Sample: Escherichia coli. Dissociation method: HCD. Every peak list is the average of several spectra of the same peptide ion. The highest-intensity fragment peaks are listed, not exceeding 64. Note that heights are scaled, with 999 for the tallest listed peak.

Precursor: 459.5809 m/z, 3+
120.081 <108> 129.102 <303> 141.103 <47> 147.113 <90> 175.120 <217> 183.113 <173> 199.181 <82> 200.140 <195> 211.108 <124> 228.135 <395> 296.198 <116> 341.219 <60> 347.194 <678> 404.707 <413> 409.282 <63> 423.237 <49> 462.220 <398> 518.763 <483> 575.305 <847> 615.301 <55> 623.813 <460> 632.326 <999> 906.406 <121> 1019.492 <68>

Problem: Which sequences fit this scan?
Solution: INLLDDNRFTR
Assignment confidence: 99%

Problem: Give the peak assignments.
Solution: 175.120 is y(1); 423.237 is y(3); 347.194 is y(5)++; 404.707 is y(6)++; 462.220 is y(7)++; 518.763 is y(8)++; 575.305 is y(9)++; 632.326 is y(10)++; 228.135 is b(2); 341.219 is b(3); 906.406 is y(7)-NH3; 1019.492 is y(8)-NH3; 623.813 is y(10)-NH3++; 211.108 is b(2)-NH3; 200.140 is a(2); 120.081 is Imm-F

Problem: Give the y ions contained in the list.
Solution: y1, y3, y5, y6, y7, y8, y9 and y10.

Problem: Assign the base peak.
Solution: Peak at m/z 632.326, assigned y(10)++: the last 10 residues (NLLDDNRFTR), charge 2+.